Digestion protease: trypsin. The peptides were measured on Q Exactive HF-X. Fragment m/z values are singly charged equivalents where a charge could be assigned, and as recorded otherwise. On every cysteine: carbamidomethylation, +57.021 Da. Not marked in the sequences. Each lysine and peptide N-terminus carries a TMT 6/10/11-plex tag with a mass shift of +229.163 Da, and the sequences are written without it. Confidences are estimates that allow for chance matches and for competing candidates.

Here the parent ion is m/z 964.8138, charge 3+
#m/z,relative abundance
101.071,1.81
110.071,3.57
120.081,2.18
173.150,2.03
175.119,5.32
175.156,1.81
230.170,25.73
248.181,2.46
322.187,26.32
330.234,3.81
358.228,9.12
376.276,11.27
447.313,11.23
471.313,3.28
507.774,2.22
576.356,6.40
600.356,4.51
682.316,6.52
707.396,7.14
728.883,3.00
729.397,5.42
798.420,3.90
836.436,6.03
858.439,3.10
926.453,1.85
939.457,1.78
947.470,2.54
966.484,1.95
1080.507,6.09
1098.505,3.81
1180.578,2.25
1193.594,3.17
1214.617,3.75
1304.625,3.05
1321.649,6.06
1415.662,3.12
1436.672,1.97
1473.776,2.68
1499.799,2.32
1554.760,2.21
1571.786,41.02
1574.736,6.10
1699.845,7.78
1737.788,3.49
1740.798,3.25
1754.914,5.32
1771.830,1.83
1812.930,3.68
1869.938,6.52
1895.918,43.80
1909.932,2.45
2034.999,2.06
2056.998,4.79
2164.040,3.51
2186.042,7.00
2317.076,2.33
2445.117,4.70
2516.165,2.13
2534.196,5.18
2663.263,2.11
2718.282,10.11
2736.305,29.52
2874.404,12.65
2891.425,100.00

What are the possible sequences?
QLEEERNSLQDQLDEEMEAK (99%)

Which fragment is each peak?
imm Q 101.07
whole tag 230.17
a1 330.23
b1 358.23
y1 376.28
y2 447.31
b2 471.31
b6(2+) 507.77
y3 576.36
b3 600.36
y4 707.40
b10(2+) 728.88
b4 729.40
y5 836.44
b5 858.44
y6-18 947.47
y7 1080.51
y8 1193.59
y9-17 1304.63
y9 1321.65
y10 1436.67
b11-17 1554.76
b11 1571.79
b12 1699.85
b13 1812.93
b14-18 1909.93
y15 2035.00
b15 2057.00
y16 2164.04
b16 2186.04
b17 2317.08

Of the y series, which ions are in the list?
y1, y2, y3, y4, y5, y7, y8, y9, y10, y15 and y16.